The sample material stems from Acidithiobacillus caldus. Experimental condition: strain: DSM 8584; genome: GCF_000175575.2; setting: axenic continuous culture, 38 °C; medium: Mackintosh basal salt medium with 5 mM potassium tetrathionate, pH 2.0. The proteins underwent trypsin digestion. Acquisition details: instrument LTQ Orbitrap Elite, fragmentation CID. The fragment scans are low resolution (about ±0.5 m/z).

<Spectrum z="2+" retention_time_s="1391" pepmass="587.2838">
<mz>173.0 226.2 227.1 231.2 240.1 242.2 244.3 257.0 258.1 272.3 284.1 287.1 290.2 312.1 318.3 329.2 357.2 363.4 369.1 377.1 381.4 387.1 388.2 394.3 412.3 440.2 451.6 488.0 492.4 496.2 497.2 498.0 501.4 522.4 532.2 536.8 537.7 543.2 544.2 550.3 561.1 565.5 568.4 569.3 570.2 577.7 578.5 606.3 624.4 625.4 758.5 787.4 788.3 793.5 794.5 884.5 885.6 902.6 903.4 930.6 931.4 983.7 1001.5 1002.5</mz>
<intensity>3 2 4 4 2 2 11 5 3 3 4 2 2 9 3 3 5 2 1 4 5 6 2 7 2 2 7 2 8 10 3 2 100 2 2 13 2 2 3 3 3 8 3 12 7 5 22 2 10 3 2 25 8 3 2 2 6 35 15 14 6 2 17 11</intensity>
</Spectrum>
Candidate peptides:
* TAVDYQDHPK (almost certain)
PTMs: none
Elemental formula: C51H76N14O18
Calculated monoisotopic mass: 1172.5462 Da
Error: +5.8 ppm
Matched intensity: 71%
Bond coverage: 8 of 9
Measured neutral mass: 1172.553 Da
Residues the ladder does not order: P9-K10
Peak annotations:
227.1  y2-NH3
244.3  y2 or a3
272.3  b3
381.4  y3
387.1  b4
388.2  b4 isotope
394.3  y6++
496.2  y4
497.2  y4 isotope
501.4  y8++
536.8  y9++
550.3  b5
578.5  precursor-H2O++
606.3  y5-H2O
624.4  y5
625.4  y5 isotope
787.4  y6
788.3  y6 isotope
793.5  b7
794.5  b7 isotope
884.5  y7-H2O
902.6  y7
903.4  y7 isotope
930.6  b8
931.4  b8 isotope
1001.5  y8
1002.5  y8 isotope